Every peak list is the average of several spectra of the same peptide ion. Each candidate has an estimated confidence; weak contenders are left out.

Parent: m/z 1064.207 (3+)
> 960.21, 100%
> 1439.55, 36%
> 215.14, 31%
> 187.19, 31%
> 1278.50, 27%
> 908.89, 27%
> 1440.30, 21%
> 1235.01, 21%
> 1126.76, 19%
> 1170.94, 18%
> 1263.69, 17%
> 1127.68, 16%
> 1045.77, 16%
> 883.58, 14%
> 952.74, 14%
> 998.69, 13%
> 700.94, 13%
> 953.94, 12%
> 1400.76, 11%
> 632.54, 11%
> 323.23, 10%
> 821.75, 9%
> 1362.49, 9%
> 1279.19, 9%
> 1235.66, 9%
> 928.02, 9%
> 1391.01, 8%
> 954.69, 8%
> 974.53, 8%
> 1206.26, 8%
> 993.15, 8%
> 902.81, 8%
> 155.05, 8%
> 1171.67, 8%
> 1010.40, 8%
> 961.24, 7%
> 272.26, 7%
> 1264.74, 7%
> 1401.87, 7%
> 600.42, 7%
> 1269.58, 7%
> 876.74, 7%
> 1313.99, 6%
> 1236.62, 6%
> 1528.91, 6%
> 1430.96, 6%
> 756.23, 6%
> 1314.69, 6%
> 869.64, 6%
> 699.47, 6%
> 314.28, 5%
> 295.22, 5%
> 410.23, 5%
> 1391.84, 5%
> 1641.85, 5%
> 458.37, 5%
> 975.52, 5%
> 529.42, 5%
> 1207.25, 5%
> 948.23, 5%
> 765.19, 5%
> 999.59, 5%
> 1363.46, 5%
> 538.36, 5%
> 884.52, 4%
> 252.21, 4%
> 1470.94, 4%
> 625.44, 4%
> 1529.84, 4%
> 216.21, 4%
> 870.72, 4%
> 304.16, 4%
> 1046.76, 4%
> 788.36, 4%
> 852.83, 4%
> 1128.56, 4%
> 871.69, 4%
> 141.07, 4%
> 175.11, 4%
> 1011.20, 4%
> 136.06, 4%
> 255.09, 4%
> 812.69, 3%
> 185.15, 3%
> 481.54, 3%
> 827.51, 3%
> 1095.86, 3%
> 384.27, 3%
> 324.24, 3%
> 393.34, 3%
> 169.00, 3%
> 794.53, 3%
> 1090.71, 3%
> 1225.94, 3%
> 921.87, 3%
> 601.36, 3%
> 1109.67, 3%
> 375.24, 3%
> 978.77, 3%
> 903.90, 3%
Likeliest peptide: TLVPGPASGASYADYVLQHHQDALVAAWPR, probability 99%
Chemical formula: C145H216N40O42 | Calculated monoisotopic mass: 3189.5996 Da | Matched intensity: 64% | Bonds covered: 23 of 29 | Order not shown by the fragments: T1-L2, P6-A7, S11-Y12, A13-D14, Y15-V16, A23-L24
Interpreted peaks: imm. Y (136.06); y1 (175.11); a2 (187.19); b2 (215.14); y2 (272.26); b3 (314.28); b4-H2O (393.34); y3 (458.37); y4 (529.42); y5 (600.42); y5 isotope (601.36); y11++ (632.54); y6 (699.47); y12++ (700.94); y7-H2O (794.53); y14++ (821.75); y8 (883.58); y8 isotope (884.52); y25+++ (908.89); y16++ (952.74); y27+++ (960.21); y28+++ (993.15); y9 (998.69); y9 isotope (999.59); y18++ (1045.77); y10-NH3 (1109.67); y10 (1126.76); y10 isotope (1127.68); y20++ (1170.94); y21++ (1206.26); y22++ (1235.01); y11 (1263.69); y11 isotope (1264.74); y23++ (1278.50); y25++ (1362.49); y26++ (1391.01); y12 (1400.76); y12 isotope (1401.87); y27++ (1439.55); y13 (1528.91); y13 isotope (1529.84); y14 (1641.85)

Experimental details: Sample origin: Zea mays. Precursors were fragmented using HCD. Fragment masses are of low resolution, good to about 0.5 m/z.